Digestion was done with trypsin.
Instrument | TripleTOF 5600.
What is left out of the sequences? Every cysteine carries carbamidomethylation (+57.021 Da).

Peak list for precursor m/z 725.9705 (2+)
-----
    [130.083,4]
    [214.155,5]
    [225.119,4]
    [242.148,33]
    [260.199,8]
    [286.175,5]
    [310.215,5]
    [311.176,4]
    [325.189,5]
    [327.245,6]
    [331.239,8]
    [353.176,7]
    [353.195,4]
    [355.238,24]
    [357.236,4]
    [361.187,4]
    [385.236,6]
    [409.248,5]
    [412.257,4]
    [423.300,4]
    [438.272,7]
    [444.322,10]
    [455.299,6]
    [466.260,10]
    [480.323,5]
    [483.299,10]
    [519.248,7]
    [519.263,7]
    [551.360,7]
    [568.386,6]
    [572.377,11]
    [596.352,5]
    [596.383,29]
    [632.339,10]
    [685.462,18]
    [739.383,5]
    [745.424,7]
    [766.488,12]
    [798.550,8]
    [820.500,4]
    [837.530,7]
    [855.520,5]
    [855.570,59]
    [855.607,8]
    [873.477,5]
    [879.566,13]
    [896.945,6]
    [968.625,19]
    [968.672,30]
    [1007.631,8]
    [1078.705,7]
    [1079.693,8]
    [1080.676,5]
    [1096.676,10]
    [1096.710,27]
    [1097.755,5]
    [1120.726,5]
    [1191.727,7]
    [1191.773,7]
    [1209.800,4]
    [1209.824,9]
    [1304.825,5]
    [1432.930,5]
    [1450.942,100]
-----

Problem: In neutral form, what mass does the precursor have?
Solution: In daltons, 1449.926, from (m/z − 1.00728) × 2.

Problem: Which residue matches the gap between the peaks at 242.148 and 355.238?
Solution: It works out to 113.090, which fits leucine or isoleucine (L/I) (residue mass 113.084).

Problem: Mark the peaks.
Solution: y2 at 260.199, y3 at 331.239, y4 at 444.322, y5 at 572.377, y6 at 685.462, y7 at 798.550, y8 at 855.570, y9 at 968.672, y10 at 1096.710, y11 at 1209.800, b3 at 242.148, b4 at 355.238, b5 at 483.299, b6 at 596.383, b8 at 766.488, b9 at 879.566, b10 at 1007.631, b11 at 1120.726, b12 at 1191.727, b13 at 1304.825, y10-NH3 at 1079.693, b5-NH3 at 466.260, a3 at 214.155, a5 at 455.299, a6 at 568.386, precursor at 1450.942, internal LQLG at 412.257

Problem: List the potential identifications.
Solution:
* GALLQLGLLQLALK - 0.99